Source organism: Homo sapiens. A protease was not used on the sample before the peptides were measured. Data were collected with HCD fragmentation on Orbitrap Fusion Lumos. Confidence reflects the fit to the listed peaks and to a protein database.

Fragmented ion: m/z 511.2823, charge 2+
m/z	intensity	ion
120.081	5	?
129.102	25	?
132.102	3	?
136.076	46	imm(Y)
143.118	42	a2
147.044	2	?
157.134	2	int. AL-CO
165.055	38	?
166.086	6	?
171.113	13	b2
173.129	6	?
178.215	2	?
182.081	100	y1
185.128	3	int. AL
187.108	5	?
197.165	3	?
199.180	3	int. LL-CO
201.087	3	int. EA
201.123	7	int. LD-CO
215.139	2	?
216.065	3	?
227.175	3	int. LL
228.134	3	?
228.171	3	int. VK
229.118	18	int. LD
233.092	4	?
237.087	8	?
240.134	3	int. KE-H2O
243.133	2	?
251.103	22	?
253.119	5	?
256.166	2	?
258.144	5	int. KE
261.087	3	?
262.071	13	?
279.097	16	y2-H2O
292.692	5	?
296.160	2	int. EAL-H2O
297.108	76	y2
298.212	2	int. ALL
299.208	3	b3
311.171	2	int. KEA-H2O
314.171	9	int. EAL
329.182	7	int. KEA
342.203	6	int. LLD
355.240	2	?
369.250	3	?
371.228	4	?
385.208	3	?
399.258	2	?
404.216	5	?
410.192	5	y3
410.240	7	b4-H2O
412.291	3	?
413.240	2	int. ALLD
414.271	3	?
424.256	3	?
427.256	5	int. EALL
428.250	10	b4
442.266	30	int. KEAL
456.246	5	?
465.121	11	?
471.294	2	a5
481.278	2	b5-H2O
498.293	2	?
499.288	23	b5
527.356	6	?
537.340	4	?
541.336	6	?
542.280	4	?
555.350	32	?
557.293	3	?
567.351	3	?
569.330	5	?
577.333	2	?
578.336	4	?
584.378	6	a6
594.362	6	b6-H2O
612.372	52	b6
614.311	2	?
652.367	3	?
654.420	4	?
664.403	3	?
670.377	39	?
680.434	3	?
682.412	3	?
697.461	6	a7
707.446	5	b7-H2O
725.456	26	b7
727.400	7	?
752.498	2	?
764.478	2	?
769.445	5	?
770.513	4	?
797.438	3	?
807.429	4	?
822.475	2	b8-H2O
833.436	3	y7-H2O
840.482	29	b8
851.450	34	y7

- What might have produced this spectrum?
  AVKEALLDY
Estimated probability: 99%

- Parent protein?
  Cytochrome P450 2E1 (CYP2E1, P05181), residues 85 to 93.

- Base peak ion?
  Peak m/z 182.081 -> y1: the last residue (Y), charge 1+.